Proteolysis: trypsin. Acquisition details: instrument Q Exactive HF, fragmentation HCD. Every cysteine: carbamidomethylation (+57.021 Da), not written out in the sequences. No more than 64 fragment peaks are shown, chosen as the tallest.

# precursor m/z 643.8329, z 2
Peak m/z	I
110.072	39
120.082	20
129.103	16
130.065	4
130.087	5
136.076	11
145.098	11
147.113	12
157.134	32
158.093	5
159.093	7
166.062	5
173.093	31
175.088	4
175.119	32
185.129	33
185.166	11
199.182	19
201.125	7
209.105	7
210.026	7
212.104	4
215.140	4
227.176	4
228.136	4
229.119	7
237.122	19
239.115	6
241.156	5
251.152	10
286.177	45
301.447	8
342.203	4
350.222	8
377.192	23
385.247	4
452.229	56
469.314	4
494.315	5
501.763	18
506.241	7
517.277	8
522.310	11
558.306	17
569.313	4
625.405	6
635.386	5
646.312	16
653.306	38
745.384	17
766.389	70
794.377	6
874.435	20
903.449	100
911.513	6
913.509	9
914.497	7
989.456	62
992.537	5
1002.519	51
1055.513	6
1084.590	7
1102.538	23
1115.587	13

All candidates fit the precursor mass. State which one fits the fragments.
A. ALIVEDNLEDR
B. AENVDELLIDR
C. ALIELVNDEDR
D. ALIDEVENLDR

D

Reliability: 0.99
Ions assigned:
157.134 a2
158.093 y1-NH3
175.119 y1
185.129 b2
342.203 int. LID
517.277 y4
646.312 y5
745.384 y6
874.435 y7
989.456 y8
1102.538 y9